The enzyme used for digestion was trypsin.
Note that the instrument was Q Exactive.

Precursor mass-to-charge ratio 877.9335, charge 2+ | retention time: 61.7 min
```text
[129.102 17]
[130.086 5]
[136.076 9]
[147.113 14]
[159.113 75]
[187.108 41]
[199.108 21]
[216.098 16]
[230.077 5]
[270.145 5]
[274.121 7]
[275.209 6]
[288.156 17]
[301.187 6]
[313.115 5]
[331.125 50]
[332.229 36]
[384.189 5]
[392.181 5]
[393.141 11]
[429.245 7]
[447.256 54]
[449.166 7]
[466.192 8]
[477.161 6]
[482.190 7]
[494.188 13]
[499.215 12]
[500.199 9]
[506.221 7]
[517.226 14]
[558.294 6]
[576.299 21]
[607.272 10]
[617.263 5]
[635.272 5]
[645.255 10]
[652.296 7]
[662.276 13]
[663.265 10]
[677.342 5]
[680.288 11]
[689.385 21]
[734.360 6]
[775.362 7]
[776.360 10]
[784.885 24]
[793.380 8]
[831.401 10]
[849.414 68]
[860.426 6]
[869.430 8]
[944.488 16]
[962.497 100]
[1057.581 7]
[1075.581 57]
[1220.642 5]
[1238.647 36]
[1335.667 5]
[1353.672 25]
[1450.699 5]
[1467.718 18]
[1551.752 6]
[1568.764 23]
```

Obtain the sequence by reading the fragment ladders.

A precursor at m/z 877.9335 with charge 2+ means a neutral mass of 1753.852 Da.

y ladder (C-terminus first), start = water + proton (19.018):
y1 147.113: +128.095 = K
y2 275.209: +128.096 = K
y3 332.229: +57.020 = G
y4 447.256: +115.027 = D
y5 576.299: +129.043 = E
y6 689.385: +113.086 = L/I
y7 849.414: +160.029 = C(+57.02)
y8 962.497: +113.083 = L/I
y9 1075.581: +113.084 = L/I
y10 1238.647: +163.066 = Y
y11 1353.672: +115.025 = D
y12 1467.718: +114.046 = N
y13 1568.764: +101.046 = T
From the final y ion to the full peptide (MH+): 186.10 = a gap, perhaps W, or S + V

b ladder (N-terminus first), start = proton (1.007):
b2 187.108: +186.101 = a gap, perhaps S + V
b3 288.156: +101.048 = T
b5 517.226: +229.070 = a gap, perhaps D + N
b6 680.288: +163.062 = Y
b7 793.380: +113.092 = L/I

Reading, N- to C-terminus: (186.101 Da)TNDYLLC(+57.02)LEDGKK (unresolved stretches are given as masses). I and L are not distinguished.

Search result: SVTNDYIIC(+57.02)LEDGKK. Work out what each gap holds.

Gap 186.101 -> SV (186.100)
Total: 1753.856 Da calculated, 1753.852 Da from the precursor.

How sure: 99%
Fragment annotation:
| m/z | ion |
|---|---|
| 147.113 | y1 |
| 275.209 | y2 |
| 332.229 | y3 |
| 447.256 | y4 |
| 576.299 | y5 |
| 689.385 | y6 |
| 849.414 | y7 |
| 962.497 | y8 |
| 1075.581 | y9 |
| 1238.647 | y10 |
| 1353.672 | y11 |
| 677.342 | y11++ |
| 1467.718 | y12 |
| 734.360 | y12++ |
| 1568.764 | y13 |
| 784.885 | y13++ |
| 187.108 | b2 |
| 288.156 | b3 |
| 517.226 | b5 |
| 680.288 | b6 |
| 793.380 | b7 |
| 129.102 | y1-H2O |
| 130.086 | y1-NH3 |
| 429.245 | y4-H2O |
| 558.294 | y5-H2O |
| 831.401 | y7-H2O |
| 944.488 | y8-H2O |
| 1057.581 | y9-H2O |
| 1220.642 | y10-H2O |
| 1335.667 | y11-H2O |
| 1450.699 | y12-NH3 |
| 270.145 | b3-H2O |
| 384.189 | b4-H2O |
| 499.215 | b5-H2O |
| 500.199 | b5-NH3 |
| 662.276 | b6-H2O |
| 663.265 | b6-NH3 |
| 775.362 | b7-H2O |
| 159.113 | a2 |
| 652.296 | a6 |
| 869.430 | prec-NH3++ |
| 216.098 | internal TN |
| 230.077 | internal ND |
| 274.121 | internal IC(+57.02) |
| 313.115 | internal TND-H2O |
| 331.125 | internal TND |
| 392.181 | internal DYI |
| 393.141 | internal NDY |
| 494.188 | internal TNDY |
| 506.221 | internal NDYI |
| 136.076 | Imm-Y |